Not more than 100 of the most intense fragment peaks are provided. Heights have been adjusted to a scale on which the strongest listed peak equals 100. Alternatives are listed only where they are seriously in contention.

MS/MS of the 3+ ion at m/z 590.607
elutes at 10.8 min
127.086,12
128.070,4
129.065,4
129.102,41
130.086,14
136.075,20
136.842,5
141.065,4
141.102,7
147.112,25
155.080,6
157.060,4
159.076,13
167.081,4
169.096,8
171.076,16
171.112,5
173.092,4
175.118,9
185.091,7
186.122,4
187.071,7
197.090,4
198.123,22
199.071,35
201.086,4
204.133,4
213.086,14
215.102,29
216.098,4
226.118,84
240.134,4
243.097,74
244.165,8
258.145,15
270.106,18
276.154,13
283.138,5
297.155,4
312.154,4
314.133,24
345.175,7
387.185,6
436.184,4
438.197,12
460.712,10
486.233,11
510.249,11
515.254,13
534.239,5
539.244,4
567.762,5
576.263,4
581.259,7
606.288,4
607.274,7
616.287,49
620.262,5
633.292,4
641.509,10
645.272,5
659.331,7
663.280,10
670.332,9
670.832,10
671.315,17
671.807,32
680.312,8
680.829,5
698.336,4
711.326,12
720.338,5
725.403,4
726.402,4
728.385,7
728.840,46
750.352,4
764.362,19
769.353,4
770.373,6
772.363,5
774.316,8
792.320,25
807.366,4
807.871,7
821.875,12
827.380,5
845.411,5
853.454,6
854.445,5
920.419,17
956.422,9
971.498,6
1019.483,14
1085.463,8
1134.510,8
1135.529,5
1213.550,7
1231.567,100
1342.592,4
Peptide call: (+26)-TDAPQPDVKEEEEEK
Match confidence: 85%
Calculated monoisotopic mass: 1768.8003 Da
Matched intensity: 69%
Residues whose order the peaks leave open: none
Peaks accounted for:
m/z 1231.567: y(10)
m/z 226.118: internal PQ
m/z 243.097: b(2)
m/z 616.287: y(10)^2
m/z 728.840: y(12)^2
m/z 129.102: y(1)-H2O
m/z 671.807: y(11)-NH3^2
m/z 215.102: a(2)
m/z 147.112: y(1)
m/z 792.320: y(6)
m/z 314.133: b(3)
m/z 198.123: internal PQ-CO
m/z 764.362: y(13)^2
m/z 671.315: y(11)-H2O^2
m/z 920.419: y(7)
m/z 258.145: y(2)-H2O
m/z 130.086: y(1)-NH3
m/z 1019.483: y(8)
m/z 213.086: internal PD
m/z 276.154: y(2)
m/z 159.076: internal DA-CO
m/z 438.197: internal PQPD
m/z 821.875: y(14)^2
m/z 510.249: y(8)^2
m/z 486.233: y(12)^3
m/z 663.280: y(5)
m/z 460.712: y(7)^2
m/z 680.312: y(11)^2
m/z 774.316: y(6)-H2O
m/z 1134.510: y(9)
m/z 169.096: internal AP
m/z 185.091: internal PD-CO
m/z 1213.550: y(10)-H2O
m/z 141.102: internal AP-CO
m/z 607.274: y(10)-H2O^2
m/z 187.071: internal DA
m/z 387.185: y(3)-H2O
m/z 645.272: y(5)-H2O
m/z 534.239: y(4)
m/z 567.762: y(9)^2
m/z 539.244: b(5)
m/z 297.155: internal APQ
m/z 698.336: internal PDVKEE
m/z 312.154: internal PDV
m/z 128.070: b(1)
m/z 1342.592: y(11)-NH3

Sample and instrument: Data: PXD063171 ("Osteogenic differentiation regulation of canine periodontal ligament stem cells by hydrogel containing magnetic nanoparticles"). Species sampled: Canis lupus lupus. Conditions of this sample: material: periodontal ligament stem cells. For digestion, trypsin was used. For these measurements the instrument was Q Exactive.